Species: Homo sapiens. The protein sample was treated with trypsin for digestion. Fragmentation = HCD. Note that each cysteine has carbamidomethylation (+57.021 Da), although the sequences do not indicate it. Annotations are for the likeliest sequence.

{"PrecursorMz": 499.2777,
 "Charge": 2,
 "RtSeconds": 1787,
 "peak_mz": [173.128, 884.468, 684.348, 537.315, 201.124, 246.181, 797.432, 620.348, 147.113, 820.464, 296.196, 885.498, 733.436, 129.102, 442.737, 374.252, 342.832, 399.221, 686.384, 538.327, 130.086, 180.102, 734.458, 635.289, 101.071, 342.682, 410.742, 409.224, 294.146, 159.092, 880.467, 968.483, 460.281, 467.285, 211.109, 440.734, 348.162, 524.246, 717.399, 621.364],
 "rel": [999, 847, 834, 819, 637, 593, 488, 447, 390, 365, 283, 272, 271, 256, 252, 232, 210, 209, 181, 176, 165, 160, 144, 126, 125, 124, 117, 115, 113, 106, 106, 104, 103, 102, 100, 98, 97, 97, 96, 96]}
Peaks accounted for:
m/z 129.102: y1-H2O
m/z 130.086: y1-NH3
m/z 147.113: y1
m/z 173.128: a2
m/z 201.124: b2
m/z 296.196: b3-H2O
m/z 342.682: y5 2+
m/z 348.162: internal-SLM(ox)
m/z 374.252: y3
m/z 399.221: y6 2+
m/z 442.737: y7 2+
m/z 537.315: y4
m/z 620.348: y5-CH4SO
m/z 684.348: y5
m/z 733.436: y6-CH4SO
m/z 797.432: y6
m/z 820.464: y7-CH4SO
m/z 884.468: y7
Assignment: LSLM(ox)YARK
Assignment confidence: confident
Molecular formula: C44H76N12O12S; Monoisotopic mass: 996.5426 Da; Precursor error: -1.8 ppm; From protein: DNA-dependent protein kinase catalytic subunit (PRKDC, P78527); Protein positions: 2739-2746; Organism: Homo sapiens